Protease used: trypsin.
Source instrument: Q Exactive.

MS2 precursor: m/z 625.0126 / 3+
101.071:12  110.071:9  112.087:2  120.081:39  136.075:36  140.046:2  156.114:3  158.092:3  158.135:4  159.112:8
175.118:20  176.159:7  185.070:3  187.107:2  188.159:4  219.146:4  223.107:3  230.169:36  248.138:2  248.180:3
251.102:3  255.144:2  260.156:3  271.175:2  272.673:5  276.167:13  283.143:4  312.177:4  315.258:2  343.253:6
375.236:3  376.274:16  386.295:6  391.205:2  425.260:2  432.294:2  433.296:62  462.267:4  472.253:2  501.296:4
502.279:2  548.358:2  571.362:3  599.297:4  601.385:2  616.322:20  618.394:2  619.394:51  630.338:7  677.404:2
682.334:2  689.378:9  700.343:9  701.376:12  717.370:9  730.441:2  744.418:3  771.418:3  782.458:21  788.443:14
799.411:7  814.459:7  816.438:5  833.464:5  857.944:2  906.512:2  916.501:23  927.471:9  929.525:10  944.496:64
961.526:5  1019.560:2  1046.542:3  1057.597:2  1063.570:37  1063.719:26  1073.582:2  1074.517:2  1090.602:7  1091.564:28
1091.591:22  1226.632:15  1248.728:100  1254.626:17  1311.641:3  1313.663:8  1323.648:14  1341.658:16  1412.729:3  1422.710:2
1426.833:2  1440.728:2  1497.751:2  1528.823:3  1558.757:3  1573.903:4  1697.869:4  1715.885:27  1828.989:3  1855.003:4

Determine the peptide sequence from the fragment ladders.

The precursor, m/z 625.0126 with charge state 3+, has neutral mass 1872.016 Da.

y ladder, read from the C-terminal end, beginning with water plus a proton (19.018):
y1 376.274: +357.256 = K(+229.16)
y2 433.296: +57.022 = G
y? 619.394: +186.098 = a mass that would fit W, or S + V
y? 782.458: +163.064 = Y
y? 929.525: +147.067 = F
y? 1528.823: +599.298 = an unread stretch
From the last y ion to the intact peptide (MH+): 344.20 = D with the terminal +229.16

b series from the N-terminal end, starting value H+ (1.007):
b2 501.296: +500.289 = a mass that would fit D + R, after taking off the terminal +229.16
b3 616.322: +115.026 = D
b4 717.370: +101.048 = T
b5 816.438: +99.068 = V
b6 944.496: +128.058 = Q
b7 1091.564: +147.068 = F
b8 1254.626: +163.062 = Y
b9 1341.658: +87.032 = S
b10 1440.728: +99.070 = V
b11 1497.751: +57.023 = G
Step from the last b ion to MH+ less water: 357.26 = K(+229.16)

Between the cleavages of b 501.296 and y 1528.823, by the precursor mass: 156.09 = R

The matched sequence, (+229.16)-DRDTVQFYSVGK(+229.16), has a theoretical mass of 1872.015 Da.

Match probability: 99%
Labelled peaks: 376.274 y1, 433.296 y2, 619.394 y4, 782.458 y5, 929.525 y6, 1528.823 y11, 501.296 b2, 616.322 b3, 717.370 b4, 816.438 b5, 944.496 b6, 1091.564 b7, 1254.626 b8, 1341.658 b9, 1440.728 b10, 1497.751 b11, 601.385 y4-H2O, 599.297 b3-NH3, 700.343 b4-NH3, 799.411 b5-NH3, 927.471 b6-NH3, 1323.648 b9-H2O, 1422.710 b10-H2O, 689.378 a4, 788.443 a5, 916.501 a6, 1063.570 a7, 1226.632 a8, 1313.663 a9, 1412.729 a10, 159.112 internal SV-CO, 187.107 internal SV, 223.107 internal YS-CO, 251.102 internal YS, 472.253 internal RDTV, 101.071 Q immonium, 112.087 R-NH3 immonium, 120.081 F immonium, 136.075 Y immonium, 230.169 whole tag